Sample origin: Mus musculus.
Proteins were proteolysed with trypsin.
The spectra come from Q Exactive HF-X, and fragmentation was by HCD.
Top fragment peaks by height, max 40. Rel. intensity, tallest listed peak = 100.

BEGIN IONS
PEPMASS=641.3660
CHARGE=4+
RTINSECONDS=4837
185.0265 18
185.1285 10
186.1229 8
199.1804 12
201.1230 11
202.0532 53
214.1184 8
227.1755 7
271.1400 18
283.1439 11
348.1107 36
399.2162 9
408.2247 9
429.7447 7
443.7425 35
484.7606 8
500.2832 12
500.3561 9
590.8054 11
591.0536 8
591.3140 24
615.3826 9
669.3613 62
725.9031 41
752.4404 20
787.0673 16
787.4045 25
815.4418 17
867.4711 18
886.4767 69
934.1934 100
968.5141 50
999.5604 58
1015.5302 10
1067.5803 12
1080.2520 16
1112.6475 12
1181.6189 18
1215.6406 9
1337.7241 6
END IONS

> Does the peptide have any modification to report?
Nope.

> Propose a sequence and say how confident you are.
FREIPTAALILGVNVTDHDVILR (firm, 99%)

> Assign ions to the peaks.
500.3561 y4
615.3826 y5 +D
752.4404 y6 +H
867.4711 y7 +D
968.5141 y8 +T
484.7606 y8^2
1067.5803 y9 +V
1181.6189 y10 +N
591.3140 y10^2
1337.7241 y12 +GV
669.3613 y12^2
725.9031 y13^2 +L
815.4418 b7
408.2247 b7^2
886.4767 b8 +A
443.7425 b8^2
999.5604 b9 +L
500.2832 b9^2
1112.6475 b10 +I
399.2162 b7-18^2
185.1285 int(AL)
186.1229 int(VN-28)
199.1804 int(LI-28)
201.1230 int(VT)
214.1184 int(VN)
227.1755 int(LI)
271.1400 int(GVN)

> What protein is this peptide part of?
Origin recognition complex subunit 3 (Orc3, Q9JK30), residues 104 to 126.

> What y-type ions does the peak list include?
y4, y5, y6, y7, y8, y9, y10, y12 and y13.